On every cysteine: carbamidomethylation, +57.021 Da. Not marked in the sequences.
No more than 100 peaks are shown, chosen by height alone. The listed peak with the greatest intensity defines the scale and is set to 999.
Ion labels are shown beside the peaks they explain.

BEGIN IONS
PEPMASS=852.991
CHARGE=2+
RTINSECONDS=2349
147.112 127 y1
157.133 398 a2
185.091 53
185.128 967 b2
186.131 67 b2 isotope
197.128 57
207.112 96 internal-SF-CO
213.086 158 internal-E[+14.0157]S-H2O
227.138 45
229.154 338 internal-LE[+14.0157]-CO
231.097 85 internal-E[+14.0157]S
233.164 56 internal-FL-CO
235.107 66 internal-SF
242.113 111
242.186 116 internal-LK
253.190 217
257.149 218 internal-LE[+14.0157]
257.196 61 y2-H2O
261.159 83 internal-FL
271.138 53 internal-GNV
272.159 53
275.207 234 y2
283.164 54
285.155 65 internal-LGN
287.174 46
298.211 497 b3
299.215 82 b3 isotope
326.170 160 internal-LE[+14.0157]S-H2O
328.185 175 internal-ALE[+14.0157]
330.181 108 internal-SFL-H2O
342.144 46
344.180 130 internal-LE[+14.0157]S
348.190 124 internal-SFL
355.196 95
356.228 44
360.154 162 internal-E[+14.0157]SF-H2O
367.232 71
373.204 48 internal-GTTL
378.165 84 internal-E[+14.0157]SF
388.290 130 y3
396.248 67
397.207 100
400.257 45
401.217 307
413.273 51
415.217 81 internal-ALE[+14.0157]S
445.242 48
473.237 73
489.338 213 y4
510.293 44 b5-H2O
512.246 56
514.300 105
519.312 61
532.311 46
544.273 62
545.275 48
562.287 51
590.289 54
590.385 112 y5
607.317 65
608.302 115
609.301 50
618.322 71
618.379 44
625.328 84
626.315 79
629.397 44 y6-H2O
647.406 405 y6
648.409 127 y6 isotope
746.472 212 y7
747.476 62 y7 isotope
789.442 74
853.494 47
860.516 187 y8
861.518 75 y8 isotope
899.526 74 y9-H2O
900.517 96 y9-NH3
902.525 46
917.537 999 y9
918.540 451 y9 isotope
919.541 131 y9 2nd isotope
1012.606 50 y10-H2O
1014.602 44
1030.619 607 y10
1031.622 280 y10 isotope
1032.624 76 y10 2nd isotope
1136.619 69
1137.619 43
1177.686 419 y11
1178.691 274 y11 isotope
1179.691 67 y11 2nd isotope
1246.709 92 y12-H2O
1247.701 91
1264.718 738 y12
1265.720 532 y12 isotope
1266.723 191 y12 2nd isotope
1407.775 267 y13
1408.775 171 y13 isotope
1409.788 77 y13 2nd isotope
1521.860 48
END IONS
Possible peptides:
- LALE[+14.0157]SFLGNVGTTLKK: 0.90
Modifications: methylation on E4
Molecular formula: C78H133N19O23
Calculated monoisotopic mass: 1703.9822 Da
Bonds covered: 14 of 15
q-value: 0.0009
Protein match: Histone family protein DNA-binding protein (Fjoh_0139, A5FNN8)
Protein positions: 23-38
Protein's organism: Flavobacterium johnsoniae

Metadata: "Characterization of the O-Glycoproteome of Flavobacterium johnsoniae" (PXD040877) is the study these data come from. organism=Flavobacterium johnsoniae UW101. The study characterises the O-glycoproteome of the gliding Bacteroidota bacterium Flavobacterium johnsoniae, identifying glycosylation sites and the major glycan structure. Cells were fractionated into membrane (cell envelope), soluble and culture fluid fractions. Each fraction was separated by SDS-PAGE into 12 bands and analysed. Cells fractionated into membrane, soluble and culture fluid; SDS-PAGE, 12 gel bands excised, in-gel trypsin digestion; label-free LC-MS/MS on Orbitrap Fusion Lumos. Sample conditions: strain: UW101; material: soluble fraction; extract: SDS-PAGE gel bands, trypsin digest. Protease for the digest: trypsin. MS used: Orbitrap Fusion Lumos.